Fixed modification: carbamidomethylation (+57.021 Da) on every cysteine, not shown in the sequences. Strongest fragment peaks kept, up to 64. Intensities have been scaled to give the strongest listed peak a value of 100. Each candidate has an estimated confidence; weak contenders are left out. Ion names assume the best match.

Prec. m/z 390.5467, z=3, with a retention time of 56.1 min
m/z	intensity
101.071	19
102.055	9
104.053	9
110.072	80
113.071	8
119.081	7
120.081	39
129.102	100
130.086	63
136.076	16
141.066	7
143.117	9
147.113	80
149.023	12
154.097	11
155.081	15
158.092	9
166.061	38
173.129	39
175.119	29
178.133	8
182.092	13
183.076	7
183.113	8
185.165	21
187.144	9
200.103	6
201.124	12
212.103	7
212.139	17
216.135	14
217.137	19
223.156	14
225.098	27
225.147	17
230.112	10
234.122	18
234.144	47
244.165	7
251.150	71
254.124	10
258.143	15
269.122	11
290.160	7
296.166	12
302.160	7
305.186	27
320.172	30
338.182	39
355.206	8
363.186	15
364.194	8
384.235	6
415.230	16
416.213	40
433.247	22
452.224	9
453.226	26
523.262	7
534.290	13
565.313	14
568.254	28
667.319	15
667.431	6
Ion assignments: y1 at 147.113; y2 at 234.144; y3 at 305.186; y4 at 433.247; y5 at 534.290; b2 at 251.150; b3 at 338.182; b5 at 565.313; y1-H2O at 129.102; y1-NH3 at 130.086; y2-H2O at 216.135; y4-H2O at 415.230; y4-NH3 at 416.213; b3-H2O at 320.172; a2 at 223.156; internal SI-CO at 173.129; internal SI-H2O at 183.113; internal QA at 200.103; internal SI at 201.124; internal TQ-H2O at 212.103; internal HS at 225.098; internal TQ at 230.112; internal HSIN at 452.224; immonium Q at 101.071; immonium H at 110.072
What it could be:
1) IHSINATQASK (confidence 99%)
Mods: none
Theoretical neutral mass: 1168.6200 Da
Share of listed intensity explained: 60%
Cleavages seen: 8 of 10
Taxon: Drosophila melanogaster
Neutral mass: 1168.618 Da

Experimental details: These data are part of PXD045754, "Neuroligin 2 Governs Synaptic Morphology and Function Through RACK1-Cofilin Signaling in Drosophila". The sample was obtained from Drosophila melanogaster. Experimental condition: extract: affinity pull-down. Protease used: trypsin. Spectra were recorded on Q Exactive using HCD fragmentation.